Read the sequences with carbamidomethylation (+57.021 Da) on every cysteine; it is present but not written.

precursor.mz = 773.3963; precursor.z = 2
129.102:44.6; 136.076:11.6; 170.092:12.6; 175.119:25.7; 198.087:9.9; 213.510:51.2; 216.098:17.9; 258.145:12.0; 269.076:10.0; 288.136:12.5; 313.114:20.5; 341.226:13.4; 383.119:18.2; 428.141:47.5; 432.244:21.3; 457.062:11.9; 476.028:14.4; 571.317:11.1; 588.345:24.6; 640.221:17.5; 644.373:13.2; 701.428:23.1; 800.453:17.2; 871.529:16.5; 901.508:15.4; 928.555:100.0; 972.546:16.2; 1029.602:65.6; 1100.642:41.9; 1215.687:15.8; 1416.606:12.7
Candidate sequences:
1. QSDDATGVAIRPTSK (0.99)
Modified residues: none
Formula: C63H108N20O25
Monoisotopic mass: 1544.7794 Da
Mass error: -0.9 ppm
Matched intensity: 63%
From protein: Cell wall protein CWP1 (CWP1, P28319)
Protein positions: 125-139
Organism: Saccharomyces cerevisiae
Labelled peaks: 928.555 -> y9; 1029.602 -> y10; 428.141 -> b4-18; 129.102 -> y1-18; 1100.642 -> y11; 588.345 -> y5; 701.428 -> y6; 432.244 -> y4; 313.114 -> b3-18; 216.098 -> b2; 871.529 -> y8; 341.226 -> int(AIR); 258.145 -> int(TGV); 571.317 -> y5-17; 198.087 -> b2-18

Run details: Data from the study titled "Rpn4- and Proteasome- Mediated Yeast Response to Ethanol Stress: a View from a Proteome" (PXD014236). Derived from Saccharomyces cerevisiae. Sample conditions: medium: YPD. The peptides come from proteins digested with trypsin. Instrument | Q Exactive HF.